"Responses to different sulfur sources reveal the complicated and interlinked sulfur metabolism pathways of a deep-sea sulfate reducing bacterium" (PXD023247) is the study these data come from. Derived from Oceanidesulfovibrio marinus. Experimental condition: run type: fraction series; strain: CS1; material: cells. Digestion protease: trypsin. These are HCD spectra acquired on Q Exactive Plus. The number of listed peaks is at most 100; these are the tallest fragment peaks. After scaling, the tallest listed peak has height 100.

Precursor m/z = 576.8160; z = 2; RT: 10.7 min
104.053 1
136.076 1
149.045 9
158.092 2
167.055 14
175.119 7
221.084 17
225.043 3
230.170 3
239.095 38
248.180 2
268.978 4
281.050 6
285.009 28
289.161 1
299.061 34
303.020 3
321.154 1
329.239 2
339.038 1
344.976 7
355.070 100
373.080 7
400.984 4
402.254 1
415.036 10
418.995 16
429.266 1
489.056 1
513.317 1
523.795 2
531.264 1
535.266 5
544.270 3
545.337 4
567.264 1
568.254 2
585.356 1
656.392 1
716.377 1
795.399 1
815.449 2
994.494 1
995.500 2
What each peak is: y1+ +R (175.12), y6+ (795.40), b4+ (716.38), b5+ +V (815.45), y1-NH3+ (158.09), y2-NH3+ (321.15), Imm-Y (136.08), intact tag (230.17)
Peptide matches:
#1 [TMT6plex]-QTEQVYR (0.90)
Modified residues: a TMT 6/10/11-plex tag on the N-terminus
Observed mass: 1151.617 Da
Stretches of unproven order: T2-Q4